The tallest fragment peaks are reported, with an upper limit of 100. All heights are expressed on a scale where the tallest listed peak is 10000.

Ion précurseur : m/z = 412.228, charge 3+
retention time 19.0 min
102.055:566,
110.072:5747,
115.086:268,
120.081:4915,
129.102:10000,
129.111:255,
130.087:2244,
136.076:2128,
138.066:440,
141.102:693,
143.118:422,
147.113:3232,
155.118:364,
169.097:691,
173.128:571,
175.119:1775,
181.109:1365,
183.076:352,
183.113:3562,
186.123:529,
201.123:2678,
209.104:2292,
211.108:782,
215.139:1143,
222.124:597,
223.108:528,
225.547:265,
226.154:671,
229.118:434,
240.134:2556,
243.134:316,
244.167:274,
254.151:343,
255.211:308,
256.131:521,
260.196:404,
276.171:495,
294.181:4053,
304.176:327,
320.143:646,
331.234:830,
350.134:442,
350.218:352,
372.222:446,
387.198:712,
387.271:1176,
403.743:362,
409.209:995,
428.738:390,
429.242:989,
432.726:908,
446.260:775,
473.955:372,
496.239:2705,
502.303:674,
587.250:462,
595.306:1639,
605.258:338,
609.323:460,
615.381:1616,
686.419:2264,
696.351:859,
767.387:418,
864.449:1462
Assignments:
147.113 y1+ +K
260.196 y2+ +I
331.234 y3+ +A
446.260 y4+ +D
609.323 y5+ +Y
696.351 y6+ +S
767.387 y7+ +A
864.449 y8+ +P
432.726 y8++
243.134 b2+ +LE
129.102 y1-H2O+
130.087 y1-NH3+
215.139 a2+
102.055 imm. E
136.076 imm. Y
Rank 1: LEKPASYDAIK (confident, 99%)
PTMs: none | Calculated mass: 1233.6605 Da | Explained intensity: 32% | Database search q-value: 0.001 | Measured neutral mass: 1233.662 Da

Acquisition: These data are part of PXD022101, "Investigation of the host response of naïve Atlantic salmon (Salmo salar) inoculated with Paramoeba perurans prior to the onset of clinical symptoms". Taxon: Salmo salar. The sample: material: blood serum. The proteins had been digested by trypsin. Fragmentation by HCD; spectra measured on Q Exactive.